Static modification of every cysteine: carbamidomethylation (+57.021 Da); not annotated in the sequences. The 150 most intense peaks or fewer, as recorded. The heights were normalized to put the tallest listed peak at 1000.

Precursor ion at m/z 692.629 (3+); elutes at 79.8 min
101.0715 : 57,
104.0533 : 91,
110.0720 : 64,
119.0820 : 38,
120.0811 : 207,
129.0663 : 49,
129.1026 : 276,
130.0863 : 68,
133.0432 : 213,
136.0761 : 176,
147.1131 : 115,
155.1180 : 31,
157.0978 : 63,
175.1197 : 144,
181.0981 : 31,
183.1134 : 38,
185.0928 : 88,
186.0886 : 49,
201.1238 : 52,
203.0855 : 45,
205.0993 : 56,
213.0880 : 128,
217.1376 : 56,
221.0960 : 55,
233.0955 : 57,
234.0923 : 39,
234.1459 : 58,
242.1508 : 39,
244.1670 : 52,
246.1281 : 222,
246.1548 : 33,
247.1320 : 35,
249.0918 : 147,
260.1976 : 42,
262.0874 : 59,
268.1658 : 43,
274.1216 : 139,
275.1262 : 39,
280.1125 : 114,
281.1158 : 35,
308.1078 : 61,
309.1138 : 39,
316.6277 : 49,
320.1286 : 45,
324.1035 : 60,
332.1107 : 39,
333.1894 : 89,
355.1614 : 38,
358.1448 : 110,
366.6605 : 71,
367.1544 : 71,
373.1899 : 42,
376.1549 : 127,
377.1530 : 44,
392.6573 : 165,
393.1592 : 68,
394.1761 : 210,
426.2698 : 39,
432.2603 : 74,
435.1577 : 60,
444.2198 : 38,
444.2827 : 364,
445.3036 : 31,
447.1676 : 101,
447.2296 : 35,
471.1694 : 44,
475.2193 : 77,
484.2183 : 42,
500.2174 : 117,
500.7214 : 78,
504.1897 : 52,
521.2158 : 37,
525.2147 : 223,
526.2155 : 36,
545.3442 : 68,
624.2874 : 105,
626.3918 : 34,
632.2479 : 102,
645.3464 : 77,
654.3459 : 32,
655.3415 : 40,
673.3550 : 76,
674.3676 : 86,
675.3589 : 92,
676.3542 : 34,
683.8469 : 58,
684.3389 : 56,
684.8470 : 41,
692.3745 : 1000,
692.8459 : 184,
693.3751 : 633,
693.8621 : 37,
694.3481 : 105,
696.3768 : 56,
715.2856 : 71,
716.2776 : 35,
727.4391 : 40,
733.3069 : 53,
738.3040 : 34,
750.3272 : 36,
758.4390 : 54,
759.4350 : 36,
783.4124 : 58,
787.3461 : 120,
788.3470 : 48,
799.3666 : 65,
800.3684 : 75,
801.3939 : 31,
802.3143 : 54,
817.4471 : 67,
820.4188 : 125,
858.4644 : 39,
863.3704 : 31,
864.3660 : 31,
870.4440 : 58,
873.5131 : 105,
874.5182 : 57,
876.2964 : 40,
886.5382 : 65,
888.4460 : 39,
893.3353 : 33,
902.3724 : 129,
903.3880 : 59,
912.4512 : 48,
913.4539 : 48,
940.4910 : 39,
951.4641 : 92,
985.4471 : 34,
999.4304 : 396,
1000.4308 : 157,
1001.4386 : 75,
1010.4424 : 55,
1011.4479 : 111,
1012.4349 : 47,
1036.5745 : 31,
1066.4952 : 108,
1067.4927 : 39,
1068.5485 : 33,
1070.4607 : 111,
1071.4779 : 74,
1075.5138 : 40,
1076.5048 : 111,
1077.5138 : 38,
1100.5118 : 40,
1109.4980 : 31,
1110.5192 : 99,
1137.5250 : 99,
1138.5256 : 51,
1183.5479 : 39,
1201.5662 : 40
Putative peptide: CTNAGQTCIAPDYVMCSK
P(correct): 99%
Modifications: only the fixed ones; Calculated monoisotopic mass: 2074.8581 Da; Neutral mass: 2074.865 Da; Order not shown by the fragments: C1-T2, N3-A4, T7-C8
Ion assignments: 101.0715: Imm-Q, 104.0533: Imm-M, 129.1026: y1-H2O, 130.0863: y1-NH3, 133.0432: a1, 136.0761: Imm-Y, 147.1131: y1, 234.0923: a2, 234.1459: y2, 262.0874: b2, 377.1530: y3-NH3, 394.1761: y3, 447.1676: b4, 475.2193: internal PDYV, 500.2174: y8²⁺, 500.7214: y8²⁺ iso1, 504.1897: b5, 525.2147: y4, 526.2155: y4 iso1, 624.2874: y5, 632.2479: b6, 715.2856: b7-H2O, 716.2776: b7-NH3, 787.3461: y6, 788.3470: y6 iso1, 876.2964: b8-NH3, 893.3353: b8, 902.3724: y7, 999.4304: y8, 1000.4308: y8 iso1, 1001.4386: y8 iso2, 1070.4607: y9, 1183.5479: y10

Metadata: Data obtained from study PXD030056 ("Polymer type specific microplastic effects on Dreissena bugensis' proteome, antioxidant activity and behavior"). Organism(s): Dreissena rostriformis bugensis. Digestive gland lysed in urea/thiourea/CHAPS buffer, sonicated, reduced, alkylated and trypsin-digested in solution; nano-LC on PepMap C18 (50 cm) with 170 min gradient; Q Exactive HF-X data-dependent acquisition, top 15. Conditions of this sample: material: digestive gland. Digested with trypsin. Measurements were performed with Q Exactive HF-X as the instrument.